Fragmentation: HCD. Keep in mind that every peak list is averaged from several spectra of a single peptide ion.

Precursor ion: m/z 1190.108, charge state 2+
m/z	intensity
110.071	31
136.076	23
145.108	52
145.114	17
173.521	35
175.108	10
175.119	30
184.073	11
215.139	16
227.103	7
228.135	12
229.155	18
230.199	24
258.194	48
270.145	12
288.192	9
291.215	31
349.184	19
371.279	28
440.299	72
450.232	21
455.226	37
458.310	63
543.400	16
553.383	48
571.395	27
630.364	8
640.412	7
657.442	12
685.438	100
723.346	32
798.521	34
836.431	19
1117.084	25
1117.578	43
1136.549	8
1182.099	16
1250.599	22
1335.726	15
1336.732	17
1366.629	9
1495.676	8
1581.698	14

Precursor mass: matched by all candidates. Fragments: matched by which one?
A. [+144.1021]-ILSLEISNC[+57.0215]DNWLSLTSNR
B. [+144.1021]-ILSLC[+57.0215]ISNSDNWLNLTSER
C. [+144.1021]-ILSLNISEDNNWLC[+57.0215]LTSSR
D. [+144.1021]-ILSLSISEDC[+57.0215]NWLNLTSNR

Choice C ([+144.1021]-ILSLNISEDNNWLC[+57.0215]LTSSR). Match counts for b and y ions: 5 for A, 5 for B, 14 for C and 6 for D.

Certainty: very strong
Matched peaks: tag ion 145.108, y1 175.119, int. LT 215.139, int. LN 228.135, a1 230.199, b1 258.194, y3 349.184, b2 371.279, b3-H2O 440.299, y4 450.232, b3 458.310, a4 543.400, b4-H2O 553.383, b4 571.395, a5 657.442, b5 685.438, y6 723.346, b6 798.521, y7 836.431, y9 1136.549, y10 1250.599, y13 1581.698